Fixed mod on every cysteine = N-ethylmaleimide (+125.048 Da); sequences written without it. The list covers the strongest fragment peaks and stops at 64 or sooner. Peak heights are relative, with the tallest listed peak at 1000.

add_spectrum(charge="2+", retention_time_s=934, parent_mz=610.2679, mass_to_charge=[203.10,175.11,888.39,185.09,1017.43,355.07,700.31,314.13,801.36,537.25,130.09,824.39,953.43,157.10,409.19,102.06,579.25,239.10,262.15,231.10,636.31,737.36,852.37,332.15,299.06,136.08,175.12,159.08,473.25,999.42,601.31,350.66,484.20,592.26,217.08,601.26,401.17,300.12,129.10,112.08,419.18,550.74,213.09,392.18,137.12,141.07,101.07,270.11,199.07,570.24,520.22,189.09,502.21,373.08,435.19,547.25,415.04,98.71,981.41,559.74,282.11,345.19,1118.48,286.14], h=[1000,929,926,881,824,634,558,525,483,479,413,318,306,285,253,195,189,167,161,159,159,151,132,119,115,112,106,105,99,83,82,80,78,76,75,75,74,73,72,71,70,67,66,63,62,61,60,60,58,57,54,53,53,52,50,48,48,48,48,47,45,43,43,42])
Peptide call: TTESTYQM(+15.99)SR (99%)
PTMs: oxidation on M8 | Molecular formula: C48H78N14O21S | Calculated mass: 1218.5187 Da | Error: +2.1 ppm | Explained intensity: 76% | Backbone bonds with an ion: 9 of 9 | Protein match: Protein ROP (Rop, Q07327) | Position in protein: 476-485 | Species: Drosophila melanogaster | Order not shown by the fragments: none
Peak annotations: 101.07: immonium Q, 102.06: immonium E, 136.08: immonium Y, 175.11: a2, 175.12: y1, 185.09: b2-H2O, 189.09: int ST, 199.07: int ES-H2O, 203.10: b2, 213.09: int TE-H2O, 217.08: int ES, 231.10: int TE, 262.15: y2, 314.13: b3-H2O, 332.15: b3, 345.19: y3-CH4SO, 350.66: y5^2, 392.18: y6-H2O^2, 401.17: b4-H2O, 409.19: y3, 419.18: b4, 473.25: y4-CH4SO, 502.21: b5-H2O, 520.22: b5, 537.25: y4, 550.74: y9-H2O^2, 559.74: y9^2, 601.26: p-H2O^2, 636.31: y5-CH4SO, 700.31: y5, 737.36: y6-CH4SO, 801.36: y6, 824.39: y7-CH4SO, 888.39: y7, 953.43: y8-CH4SO, 999.42: y8-H2O, 1017.43: y8, 1118.48: y9

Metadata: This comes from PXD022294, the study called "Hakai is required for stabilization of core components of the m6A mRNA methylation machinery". The material is from Drosophila melanogaster. Conditions of this sample: strain: S2R+; material: cells; silac mix: Hakai knockdown (heavy) vs lacZ control knockdown (light), forward. Proteolysis: trypsin. Instrument: Q Exactive Plus; fragmentation: HCD.